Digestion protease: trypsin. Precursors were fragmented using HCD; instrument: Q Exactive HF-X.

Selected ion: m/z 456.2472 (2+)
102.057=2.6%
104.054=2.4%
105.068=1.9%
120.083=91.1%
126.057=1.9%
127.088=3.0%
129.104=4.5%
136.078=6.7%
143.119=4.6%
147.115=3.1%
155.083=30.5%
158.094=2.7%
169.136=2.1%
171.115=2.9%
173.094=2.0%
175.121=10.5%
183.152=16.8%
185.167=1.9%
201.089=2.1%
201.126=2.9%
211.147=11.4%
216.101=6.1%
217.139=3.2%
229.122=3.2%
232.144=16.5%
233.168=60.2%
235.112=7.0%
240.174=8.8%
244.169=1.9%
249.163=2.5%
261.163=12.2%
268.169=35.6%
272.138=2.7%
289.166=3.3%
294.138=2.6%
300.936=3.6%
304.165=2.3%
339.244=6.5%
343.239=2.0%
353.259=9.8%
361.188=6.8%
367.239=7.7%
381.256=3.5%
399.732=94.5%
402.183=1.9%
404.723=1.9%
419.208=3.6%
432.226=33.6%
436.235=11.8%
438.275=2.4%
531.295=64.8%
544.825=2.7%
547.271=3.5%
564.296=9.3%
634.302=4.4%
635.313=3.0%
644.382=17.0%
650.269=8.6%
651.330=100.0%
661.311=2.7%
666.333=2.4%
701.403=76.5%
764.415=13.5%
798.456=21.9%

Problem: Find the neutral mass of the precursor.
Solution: Take the m/z, subtract 1.00728, multiply what remains by 2, and you get 910.480 Da.

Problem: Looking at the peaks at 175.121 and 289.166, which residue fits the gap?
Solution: Spacing 114.045 -> asparagine (N), residue mass 114.043.

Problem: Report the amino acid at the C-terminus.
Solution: Arginine (R).

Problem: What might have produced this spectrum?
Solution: FLSQFNR (very strong, 99%)

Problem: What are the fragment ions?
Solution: {"y1": 175.12, "y2": 289.17, "y3": 436.24, "y4": 564.30, "y5": 651.33, "y6": 764.42, "b2": 261.16, "y1-NH3": 158.09, "y2-NH3": 272.14, "y3-NH3": 419.21, "y4-NH3": 547.27, "y5-NH3": 634.30, "a2": 233.17, "immonium F": 120.08}

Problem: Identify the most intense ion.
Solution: Assignment for m/z 651.330: y5, i.e. the last 5 residues (SQFNR), charge 1+.

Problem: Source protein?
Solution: Phenylalanine--tRNA ligase alpha subunit (pheS, A0AB35FXA9, Leuconostoc gelidum), residues 340 to 346 (other genes whose proteins hold it: 1).